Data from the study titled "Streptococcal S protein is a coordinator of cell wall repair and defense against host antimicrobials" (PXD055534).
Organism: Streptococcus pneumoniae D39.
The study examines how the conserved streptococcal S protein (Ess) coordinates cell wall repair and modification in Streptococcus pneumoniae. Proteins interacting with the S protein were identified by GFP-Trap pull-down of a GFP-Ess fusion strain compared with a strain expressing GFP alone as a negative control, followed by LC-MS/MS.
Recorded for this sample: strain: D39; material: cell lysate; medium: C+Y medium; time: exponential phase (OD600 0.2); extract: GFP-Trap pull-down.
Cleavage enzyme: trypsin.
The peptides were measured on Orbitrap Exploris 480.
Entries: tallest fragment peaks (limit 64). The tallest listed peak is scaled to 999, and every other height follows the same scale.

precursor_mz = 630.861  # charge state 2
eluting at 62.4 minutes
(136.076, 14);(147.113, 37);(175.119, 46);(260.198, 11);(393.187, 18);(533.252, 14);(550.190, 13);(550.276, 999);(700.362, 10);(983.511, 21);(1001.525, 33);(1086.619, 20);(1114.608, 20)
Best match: ALREETLTSLK
Probability: 0.90
Elemental formula: C54H97N15O19; Monoisotopic mass: 1259.7085 Da; Bonds covered: 3 of 10; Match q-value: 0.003; Observed mass: 1259.707 Da; Stretches of unproven order: A1-T6, L7-S9
Ion assignments:
147.11 → y1
1001.53 → b9
983.51 → b9-H2O
1114.61 → b10
1086.62 → a10
260.20 → y2
700.36 → b6